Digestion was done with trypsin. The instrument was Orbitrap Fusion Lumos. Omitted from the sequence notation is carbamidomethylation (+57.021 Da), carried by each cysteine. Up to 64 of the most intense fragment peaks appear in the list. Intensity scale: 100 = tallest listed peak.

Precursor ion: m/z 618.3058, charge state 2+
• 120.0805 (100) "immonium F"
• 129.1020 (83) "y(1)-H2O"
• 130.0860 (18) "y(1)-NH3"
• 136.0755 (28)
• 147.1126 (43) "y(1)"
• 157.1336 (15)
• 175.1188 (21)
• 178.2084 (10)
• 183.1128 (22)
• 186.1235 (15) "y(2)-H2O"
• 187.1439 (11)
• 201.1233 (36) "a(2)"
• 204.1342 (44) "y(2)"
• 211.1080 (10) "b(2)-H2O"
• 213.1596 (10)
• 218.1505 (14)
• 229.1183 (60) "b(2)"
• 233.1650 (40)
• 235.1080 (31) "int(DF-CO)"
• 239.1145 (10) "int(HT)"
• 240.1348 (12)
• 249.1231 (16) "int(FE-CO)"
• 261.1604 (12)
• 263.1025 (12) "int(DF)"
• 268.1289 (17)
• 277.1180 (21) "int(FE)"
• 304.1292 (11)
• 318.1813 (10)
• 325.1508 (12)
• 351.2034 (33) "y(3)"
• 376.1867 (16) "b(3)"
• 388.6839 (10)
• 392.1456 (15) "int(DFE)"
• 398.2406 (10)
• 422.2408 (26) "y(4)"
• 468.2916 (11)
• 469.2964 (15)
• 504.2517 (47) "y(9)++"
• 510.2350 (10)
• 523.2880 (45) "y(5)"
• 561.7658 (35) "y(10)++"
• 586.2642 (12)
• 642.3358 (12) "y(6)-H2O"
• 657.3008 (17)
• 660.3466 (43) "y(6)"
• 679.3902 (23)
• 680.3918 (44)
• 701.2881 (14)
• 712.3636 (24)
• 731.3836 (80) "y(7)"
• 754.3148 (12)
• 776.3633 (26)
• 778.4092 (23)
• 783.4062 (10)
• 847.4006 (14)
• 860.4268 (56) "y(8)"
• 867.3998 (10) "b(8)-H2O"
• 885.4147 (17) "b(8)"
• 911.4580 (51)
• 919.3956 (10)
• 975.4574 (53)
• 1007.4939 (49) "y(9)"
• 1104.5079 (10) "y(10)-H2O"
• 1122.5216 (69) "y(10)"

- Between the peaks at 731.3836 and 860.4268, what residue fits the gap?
  It works out to 129.0432, which fits glutamate (E) (residue mass 129.0426).

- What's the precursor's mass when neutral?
  Computed: 1234.597 Da. Method: (m/z − 1.00728) × 2.

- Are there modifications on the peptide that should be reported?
  No, none.

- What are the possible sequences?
  1) IDFEAHTAFGK (99%)